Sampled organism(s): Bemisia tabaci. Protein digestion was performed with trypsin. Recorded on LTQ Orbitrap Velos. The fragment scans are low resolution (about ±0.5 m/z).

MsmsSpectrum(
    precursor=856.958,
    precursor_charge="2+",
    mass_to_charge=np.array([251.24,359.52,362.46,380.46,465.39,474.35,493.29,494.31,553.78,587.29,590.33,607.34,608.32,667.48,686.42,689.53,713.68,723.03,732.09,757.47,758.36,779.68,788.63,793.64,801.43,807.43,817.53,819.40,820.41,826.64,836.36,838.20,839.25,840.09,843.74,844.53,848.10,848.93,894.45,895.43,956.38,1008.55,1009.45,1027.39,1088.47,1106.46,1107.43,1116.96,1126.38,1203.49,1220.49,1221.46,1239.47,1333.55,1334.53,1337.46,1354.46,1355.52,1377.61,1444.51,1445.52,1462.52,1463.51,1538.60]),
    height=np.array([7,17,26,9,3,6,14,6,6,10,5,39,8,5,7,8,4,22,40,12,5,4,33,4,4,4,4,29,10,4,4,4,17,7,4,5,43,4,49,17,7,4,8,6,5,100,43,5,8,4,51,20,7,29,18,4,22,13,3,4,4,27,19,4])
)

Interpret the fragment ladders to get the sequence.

The 2+ precursor ion, m/z 856.958, has neutral mass 1711.901 Da.

y-ion ladder, read starting at the C-terminus, from H2O plus a proton (19.018):
y 474.35: +455.33 = an open gap
y 587.29: +112.94 = L/I
y 757.47: +170.18 = a gap that fits A + V, or G + L/I (order open)
y 894.45: +136.98 = H
y 1009.45: +115.00 = D
y 1106.46: +97.01 = P
y 1220.49: +114.03 = N
y 1333.55: +113.06 = L/I
y 1462.52: +128.97 = E
Delta (MH+ - last y): 250.39 = a gap that fits C(+45.99) + T, or H + L/I, or S + Y (order open)

b series from the N-terminal end, starting value H+ (1.007):
b2 251.24: +250.23 = a gap that fits C(+45.99) + T, or H + L/I, or S + Y (order open)
b4 493.29: +242.05 = a gap that fits E + L/I, or K/Q + N (order open)
b5 607.34: +114.05 = N
b7 819.40: +212.06 = a gap that fits D + P, or L/I + V (order open)
b8 956.38: +136.98 = H
b9 1027.39: +71.01 = A
b10 1126.38: +98.99 = V
b11 1239.47: +113.09 = L/I
b12 1354.46: +114.99 = D
b14 1538.60: +184.14 = a gap that fits A + L/I, or P + S (order open)
From: last b ion; to: whole peptide (MH+ - H2O); difference: 156.30 = R

The steps fix {250.23}ELNPDHAVLD{184.14}R, where a mass stands for residues that they leave open. L stands for leucine or isoleucine, which have the same mass.

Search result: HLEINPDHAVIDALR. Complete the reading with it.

HL accounts for the 250.23 gap (calc. 250.143).
AL accounts for the 184.14 gap (calc. 184.121).
The whole peptide comes to 1711.901 Da, against 1711.901 measured.

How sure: very strong, 99%
Ions assigned: 251.24: b2+, 465.39: a4+, 474.35: y4+, 493.29: b4+, 494.31: b4+ M+1, 553.78: y10++, 587.29: y5+, 590.33: b5-NH3+, 607.34: b5+, 608.32: b5+ M+1, 667.48: y12++, 723.03: y13-H2O++, 732.09: y13++, 757.47: y7+, 758.36: y7+ M+1, 788.63: y14++, 801.43: b7-H2O+, 819.40: b7+, 820.41: b7+ M+1, 848.10: prec-H2O++, 894.45: y8+, 895.43: y8+ M+1, 956.38: b8+, 1009.45: y9+, 1027.39: b9+, 1088.47: y10-H2O+, 1106.46: y10+, 1107.43: y10+ M+1, 1126.38: b10+, 1203.49: y11-NH3+, 1220.49: y11+, 1221.46: y11+ M+1, 1239.47: b11+, 1333.55: y12+, 1334.53: y12+ M+1, 1337.46: b12-NH3+, 1354.46: b12+, 1355.52: b12+ M+1, 1462.52: y13+, 1463.51: y13+ M+1, 1538.60: b14+